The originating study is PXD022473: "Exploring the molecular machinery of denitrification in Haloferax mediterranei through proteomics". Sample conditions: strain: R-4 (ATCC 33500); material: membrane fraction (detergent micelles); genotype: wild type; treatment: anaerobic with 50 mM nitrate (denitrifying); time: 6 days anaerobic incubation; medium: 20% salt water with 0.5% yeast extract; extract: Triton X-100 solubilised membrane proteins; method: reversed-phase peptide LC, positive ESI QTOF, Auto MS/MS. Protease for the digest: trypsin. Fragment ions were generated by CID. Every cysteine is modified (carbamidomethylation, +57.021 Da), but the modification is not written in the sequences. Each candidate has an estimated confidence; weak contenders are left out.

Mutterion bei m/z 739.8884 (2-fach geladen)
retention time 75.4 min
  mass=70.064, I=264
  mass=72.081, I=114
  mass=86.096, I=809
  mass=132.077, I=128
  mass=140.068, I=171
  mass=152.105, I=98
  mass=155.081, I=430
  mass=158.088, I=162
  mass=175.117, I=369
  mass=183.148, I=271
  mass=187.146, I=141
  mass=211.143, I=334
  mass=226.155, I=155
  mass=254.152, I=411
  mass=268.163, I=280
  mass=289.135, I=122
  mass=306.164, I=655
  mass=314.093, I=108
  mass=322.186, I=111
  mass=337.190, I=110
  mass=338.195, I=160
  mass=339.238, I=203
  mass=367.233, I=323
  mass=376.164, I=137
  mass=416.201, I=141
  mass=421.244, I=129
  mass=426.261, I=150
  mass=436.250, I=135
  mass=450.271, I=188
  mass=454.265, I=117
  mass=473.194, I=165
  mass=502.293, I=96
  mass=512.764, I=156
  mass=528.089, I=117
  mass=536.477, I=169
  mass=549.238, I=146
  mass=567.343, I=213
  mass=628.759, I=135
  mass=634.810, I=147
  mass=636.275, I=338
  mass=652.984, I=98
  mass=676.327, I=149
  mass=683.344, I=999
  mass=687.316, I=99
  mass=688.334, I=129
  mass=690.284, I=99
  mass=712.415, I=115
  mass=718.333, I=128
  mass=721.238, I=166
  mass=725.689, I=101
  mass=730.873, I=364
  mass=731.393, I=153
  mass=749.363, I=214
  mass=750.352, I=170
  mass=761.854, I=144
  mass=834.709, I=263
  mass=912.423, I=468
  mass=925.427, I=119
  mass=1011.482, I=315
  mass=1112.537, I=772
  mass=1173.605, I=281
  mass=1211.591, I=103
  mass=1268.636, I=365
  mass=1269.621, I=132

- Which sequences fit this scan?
  LPGVTVYLSQDMR
Match confidence: high
Other candidates: none found

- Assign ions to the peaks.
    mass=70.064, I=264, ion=imm. P
  mass=72.081, I=114, ion=imm. V
  mass=86.096, I=809, ion=imm. L/I
  mass=132.077, I=128, ion=unknown
  mass=140.068, I=171, ion=unknown
  mass=152.105, I=98, ion=unknown
  mass=155.081, I=430, ion=int PG
  mass=158.088, I=162, ion=unknown
  mass=175.117, I=369, ion=y1
  mass=183.148, I=271, ion=a2
  mass=187.146, I=141, ion=unknown
  mass=211.143, I=334, ion=b2
  mass=226.155, I=155, ion=unknown
  mass=254.152, I=411, ion=unknown
  mass=268.163, I=280, ion=b3
  mass=289.135, I=122, ion=y2-17
  mass=306.164, I=655, ion=y2
  mass=314.093, I=108, ion=unknown
  mass=322.186, I=111, ion=unknown
  mass=337.190, I=110, ion=unknown
  mass=338.195, I=160, ion=unknown
  mass=339.238, I=203, ion=a4
  mass=367.233, I=323, ion=b4
  mass=376.164, I=137, ion=unknown
  mass=416.201, I=141, ion=unknown
  mass=421.244, I=129, ion=unknown
  mass=426.261, I=150, ion=unknown
  mass=436.250, I=135, ion=unknown
  mass=450.271, I=188, ion=b5-18
  mass=454.265, I=117, ion=int PGVTV
  mass=473.194, I=165, ion=unknown
  mass=502.293, I=96, ion=unknown
  mass=512.764, I=156, ion=unknown
  mass=528.089, I=117, ion=unknown
  mass=536.477, I=169, ion=unknown
  mass=549.238, I=146, ion=y4
  mass=567.343, I=213, ion=b6
  mass=628.759, I=135, ion=unknown
  mass=634.810, I=147, ion=y11^2
  mass=636.275, I=338, ion=y5
  mass=652.984, I=98, ion=unknown
  mass=676.327, I=149, ion=unknown
  mass=683.344, I=999, ion=y12^2
  mass=687.316, I=99, ion=unknown
  mass=688.334, I=129, ion=unknown
  mass=690.284, I=99, ion=unknown
  mass=712.415, I=115, ion=b7-18
  mass=718.333, I=128, ion=unknown
  mass=721.238, I=166, ion=unknown
  mass=725.689, I=101, ion=unknown
  mass=730.873, I=364, ion=parent-18^2
  mass=731.393, I=153, ion=unknown
  mass=749.363, I=214, ion=y6
  mass=750.352, I=170, ion=unknown
  mass=761.854, I=144, ion=unknown
  mass=834.709, I=263, ion=unknown
  mass=912.423, I=468, ion=y7
  mass=925.427, I=119, ion=unknown
  mass=1011.482, I=315, ion=y8
  mass=1112.537, I=772, ion=y9
  mass=1173.605, I=281, ion=b11
  mass=1211.591, I=103, ion=y10
  mass=1268.636, I=365, ion=y11
  mass=1269.621, I=132, ion=unknown